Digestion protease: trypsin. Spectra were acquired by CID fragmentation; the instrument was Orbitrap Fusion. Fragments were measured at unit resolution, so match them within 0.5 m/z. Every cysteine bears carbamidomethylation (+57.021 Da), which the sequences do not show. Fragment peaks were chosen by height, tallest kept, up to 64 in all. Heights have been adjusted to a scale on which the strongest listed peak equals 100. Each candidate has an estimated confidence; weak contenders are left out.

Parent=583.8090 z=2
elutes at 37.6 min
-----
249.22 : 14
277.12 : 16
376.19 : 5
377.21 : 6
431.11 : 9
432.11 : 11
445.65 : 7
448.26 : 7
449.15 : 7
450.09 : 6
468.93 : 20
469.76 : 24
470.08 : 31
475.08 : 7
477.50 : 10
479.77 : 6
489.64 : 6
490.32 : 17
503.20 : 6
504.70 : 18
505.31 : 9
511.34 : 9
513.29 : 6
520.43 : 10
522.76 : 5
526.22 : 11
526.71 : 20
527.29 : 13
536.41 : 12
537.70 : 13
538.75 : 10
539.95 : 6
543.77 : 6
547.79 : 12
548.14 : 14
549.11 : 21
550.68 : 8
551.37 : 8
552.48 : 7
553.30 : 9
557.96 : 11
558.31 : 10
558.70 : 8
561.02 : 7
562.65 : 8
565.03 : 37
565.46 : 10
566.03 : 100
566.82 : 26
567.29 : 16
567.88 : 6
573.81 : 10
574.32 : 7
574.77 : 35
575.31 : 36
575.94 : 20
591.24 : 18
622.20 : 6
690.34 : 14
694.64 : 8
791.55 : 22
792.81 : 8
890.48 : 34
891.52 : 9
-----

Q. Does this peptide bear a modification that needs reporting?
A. No, there is none to report.

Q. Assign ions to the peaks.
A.
y5	490.32
y6 +T	591.24
y7 +V	690.34
y9 +VT	890.48
y9²⁺	445.65
b2 +YL	277.12
b3 +V	376.19
y6-NH3	574.32
b5-H2O	558.31
a2	249.22
precursor-H2O²⁺	574.77
y9 13C	891.52

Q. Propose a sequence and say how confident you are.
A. YLVTVTGNDGK (prob. 0.99)

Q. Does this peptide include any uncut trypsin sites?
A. Missed cleavages: none.

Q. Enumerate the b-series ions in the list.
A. b2 and b3.

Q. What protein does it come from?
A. Serine/threonine-protein phosphatase BSL1 (BSL1, Q8L7U5), residues 164 to 174; number of other genes with the same peptide: 2.

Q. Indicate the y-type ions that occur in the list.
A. y5, y6, y7 and y9.